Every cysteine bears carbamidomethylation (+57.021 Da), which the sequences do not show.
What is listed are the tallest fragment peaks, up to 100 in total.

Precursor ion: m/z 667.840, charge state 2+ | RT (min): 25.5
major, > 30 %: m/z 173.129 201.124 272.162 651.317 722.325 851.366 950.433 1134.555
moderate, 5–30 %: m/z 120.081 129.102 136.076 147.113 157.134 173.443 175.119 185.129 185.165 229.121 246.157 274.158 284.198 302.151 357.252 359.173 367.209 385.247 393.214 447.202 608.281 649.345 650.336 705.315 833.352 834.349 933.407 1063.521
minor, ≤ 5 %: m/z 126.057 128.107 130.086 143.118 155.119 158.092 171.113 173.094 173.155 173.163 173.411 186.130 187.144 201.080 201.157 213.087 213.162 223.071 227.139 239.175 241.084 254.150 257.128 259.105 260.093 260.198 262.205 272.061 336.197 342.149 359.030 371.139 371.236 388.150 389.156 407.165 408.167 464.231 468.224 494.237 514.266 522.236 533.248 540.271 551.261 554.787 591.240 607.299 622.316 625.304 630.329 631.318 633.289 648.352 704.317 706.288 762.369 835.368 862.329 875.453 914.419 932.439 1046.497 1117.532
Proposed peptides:
#1 TVAIVENGSW[Dioxidation]AR: 0.90
Modifications: dioxidation on W10
Molecular formula: C57H91N17O20
Calculated mass: 1333.6626 Da
Intensity explained: 71%
Backbone bonds with an ion: 10 of 11
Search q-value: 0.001
Neutral mass: 1333.665 Da
Ion assignments: 143.118: internal VA-CO, 157.134: internal AI-CO, 158.092: y1-NH3, 171.113: internal VA, 173.129: a2, 175.119: y1, 185.129: internal AI, 185.165: internal IV-CO, 201.124: b2, 213.162: internal IV, 229.121: internal VE, 246.157: y2, 254.150: b3-H2O, 259.105: internal NGS, 272.162: b3, 284.198: internal VAI, 357.252: a4, 385.247: b4, 388.150: internal ENGS, 447.202: y3-NH3, 464.231: y3, 533.248: y4-H2O, 551.261: y4, 608.281: y5, 704.317: y6-H2O, 722.325: y6, 833.352: y7-H2O, 834.349: y7-NH3, 851.366: y7, 932.439: y8-H2O, 933.407: y8-NH3, 950.433: y8, 1046.497: y9-NH3, 1063.521: y9, 1117.532: y10-NH3, 1134.555: y10

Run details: Organism(s): Fusobacterium nucleatum subsp. nucleatum ATCC 23726. Recorded for this sample: strain: ATCC 23726. Proteins were proteolysed with trypsin. Fragmentation: HCD; instrument: Orbitrap Fusion.